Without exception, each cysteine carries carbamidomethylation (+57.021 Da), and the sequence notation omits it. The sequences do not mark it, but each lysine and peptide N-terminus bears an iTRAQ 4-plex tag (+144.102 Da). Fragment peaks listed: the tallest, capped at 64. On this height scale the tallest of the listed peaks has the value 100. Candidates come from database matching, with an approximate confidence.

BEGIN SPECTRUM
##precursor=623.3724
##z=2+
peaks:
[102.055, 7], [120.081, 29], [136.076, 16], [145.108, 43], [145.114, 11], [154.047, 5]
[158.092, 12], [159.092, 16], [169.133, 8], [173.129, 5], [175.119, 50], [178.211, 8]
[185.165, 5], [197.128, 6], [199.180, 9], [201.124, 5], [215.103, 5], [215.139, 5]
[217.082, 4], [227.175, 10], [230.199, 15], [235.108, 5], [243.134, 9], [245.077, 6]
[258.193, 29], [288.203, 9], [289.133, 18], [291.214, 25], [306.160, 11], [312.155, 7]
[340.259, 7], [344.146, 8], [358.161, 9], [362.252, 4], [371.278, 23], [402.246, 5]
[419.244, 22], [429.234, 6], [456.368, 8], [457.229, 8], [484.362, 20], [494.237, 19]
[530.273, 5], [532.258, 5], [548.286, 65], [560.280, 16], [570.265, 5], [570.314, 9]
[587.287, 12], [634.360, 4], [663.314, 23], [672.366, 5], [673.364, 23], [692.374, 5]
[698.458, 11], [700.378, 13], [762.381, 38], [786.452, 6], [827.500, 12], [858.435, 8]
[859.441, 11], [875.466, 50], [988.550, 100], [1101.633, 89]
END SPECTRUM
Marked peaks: 102.055 (imm. E), 145.108 (intact tag), 158.092 (y1-NH3+), 175.119 (y1+), 199.180 (internal-LL-CO), 215.103 (internal-VD), 215.139 (internal-EI-CO), 217.082 (internal-DE-CO), 227.175 (internal-LL), 230.199 (a1+), 243.134 (internal-EI), 245.077 (internal-DE), 258.193 (b1+), 289.133 (y2-NH3+), 306.160 (y2+), 344.146 (internal-VDE), 358.161 (internal-DEI), 371.278 (b2+), 419.244 (y3+), 429.234 (y7-H2O++), 456.368 (a3+), 457.229 (internal-LVDE), 484.362 (b3+), 530.273 (y4-H2O+), 548.286 (y4+), 663.314 (y5+), 698.458 (b5+), 762.381 (y6+), 827.500 (b6+), 858.435 (y7-NH3+), 875.466 (y7+), 988.550 (y8+)
Suggested sequence: ILLVDEIMR (very strong)
PTMs: only the fixed ones
Formula: C53[13C]3H100N13[15N]O15S
Mass error: +1.5 ppm
Intensity explained: 62%
Bonds covered: 8 of 8
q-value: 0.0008
Measured neutral mass: 1244.730 Da
Specificity: one end was not made by the enzyme
Order taken from the database: none

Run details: Origin (species): Mus musculus. Conditions of this sample: material: sperm; itraq mix: Cmtm4 knockout and wild type. Protein cleavage by trypsin. Analysis was carried out on Q Exactive.